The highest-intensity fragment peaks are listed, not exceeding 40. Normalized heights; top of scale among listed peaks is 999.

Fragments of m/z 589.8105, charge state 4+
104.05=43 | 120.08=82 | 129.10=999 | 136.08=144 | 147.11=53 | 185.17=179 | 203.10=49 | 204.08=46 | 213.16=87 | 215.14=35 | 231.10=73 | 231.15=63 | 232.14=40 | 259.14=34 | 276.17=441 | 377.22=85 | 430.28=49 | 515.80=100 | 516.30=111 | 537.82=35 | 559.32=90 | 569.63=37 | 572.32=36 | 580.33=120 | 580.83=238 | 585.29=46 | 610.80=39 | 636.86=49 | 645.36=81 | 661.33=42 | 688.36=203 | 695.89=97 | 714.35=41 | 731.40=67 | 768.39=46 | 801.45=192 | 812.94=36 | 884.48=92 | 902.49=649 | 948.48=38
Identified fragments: 147.11 is y1; 537.82 is y10 2+; 645.36 is y12 2+; 695.89 is y13 2+; 731.40 is y14 2+; 812.94 is y15 2+; 213.16 is b2; 129.10 is y1-H2O; 572.32 is y11-H2O 2+; 636.86 is y12-NH3 2+; 948.48 is y18-H2O 2+; 714.35 is b7-H2O; 185.17 is a2; 104.05 is imm(M); 136.08 is imm(Y)
Proposed peptide: LVTEMGTYATQSALSSSRPTKK
Match confidence: 90%
Modified residues: none; Chemical formula: C100H170N28O35S; Share of listed intensity explained: 40%; From protein: Coatomer subunit beta (Copb1, Q9JIF7); Location: 514-535
Probable co-eluting peptide: FKTIEEVVGR, 2+, precursor 589.33. Ions: 232.14 is y2; 276.17 is b2; 377.22 is b3; 430.28 is y4; 559.32 is y5; 688.36 is y6; 801.45 is y7; 902.49 is y8

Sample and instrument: The sample analysed here came from Mus musculus. The sample: genotype: wild type; health: healthy. Proteins were subjected to digestion with trypsin. Spectra were acquired by HCD fragmentation; the instrument was Q Exactive HF-X.